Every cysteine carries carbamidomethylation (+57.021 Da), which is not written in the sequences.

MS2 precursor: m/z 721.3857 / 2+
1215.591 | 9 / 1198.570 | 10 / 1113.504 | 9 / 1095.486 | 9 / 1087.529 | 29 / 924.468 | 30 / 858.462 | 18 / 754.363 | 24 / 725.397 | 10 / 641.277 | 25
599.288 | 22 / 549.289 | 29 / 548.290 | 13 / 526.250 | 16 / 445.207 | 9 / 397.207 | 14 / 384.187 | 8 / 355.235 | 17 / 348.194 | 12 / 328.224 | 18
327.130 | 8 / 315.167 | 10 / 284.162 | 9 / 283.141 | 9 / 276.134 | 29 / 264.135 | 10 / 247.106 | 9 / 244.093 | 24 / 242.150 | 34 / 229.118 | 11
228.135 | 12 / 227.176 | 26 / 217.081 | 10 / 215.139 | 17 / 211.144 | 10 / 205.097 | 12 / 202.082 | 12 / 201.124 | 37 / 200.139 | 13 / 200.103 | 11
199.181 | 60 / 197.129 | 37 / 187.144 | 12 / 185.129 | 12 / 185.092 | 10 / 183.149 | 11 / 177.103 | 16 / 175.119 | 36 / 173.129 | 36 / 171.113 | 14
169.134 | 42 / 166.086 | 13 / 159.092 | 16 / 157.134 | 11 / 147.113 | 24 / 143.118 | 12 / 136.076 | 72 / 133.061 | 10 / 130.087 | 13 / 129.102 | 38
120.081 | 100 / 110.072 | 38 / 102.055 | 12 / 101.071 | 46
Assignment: LLQYGLIDESYK
Assignment confidence: 0.99
Formula: C67H104N14O21 | Calculated monoisotopic mass: 1440.7500 Da | Error: +4.7 ppm | Matched intensity: 36% | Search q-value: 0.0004 | Protein match: DNA-directed RNA polymerase I subunit RPA190 (RPA190, P10964) | Taxon: Saccharomyces cerevisiae
Fragment assignments: 147.113 y1 | 397.207 y3 | 526.250 y4 | 641.277 y5 | 754.363 y6 | 924.468 y8 | 1087.529 y9 | 1215.591 y10 | 227.176 b2 | 355.235 b3 | 129.102 y1-H2O | 130.087 y1-NH3 | 1198.570 y10-NH3 | 599.288 y10-H2O++ | 199.181 a2 | 101.071 imm. Q | 102.055 imm. E | 136.076 imm. Y

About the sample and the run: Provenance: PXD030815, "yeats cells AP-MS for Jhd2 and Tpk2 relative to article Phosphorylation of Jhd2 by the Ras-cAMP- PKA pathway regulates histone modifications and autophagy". The specimen is from Saccharomyces cerevisiae. The study asks how glucose availability, via the Ras-cAMP-PKA pathway, regulates histone H3K4 trimethylation through phosphorylation of the demethylase Jhd2 by the PKA subunit Tpk2. Affinity purification-mass spectrometry of tagged Jhd2 and Tpk2 from yeast was used to find interacting proteins and to map Jhd2 phosphorylation sites (S321, S340). The sample: material: affinity-purified protein complexes from cell lysate; medium: YPD rich medium; time: grown to OD600 1.0; extract: anti-FLAG or IgG bead affinity purification, on-bead trypsin digest. The protein sample was treated with trypsin for digestion. Fragmentation was carried out by HCD, with Q Exactive HF as the instrument.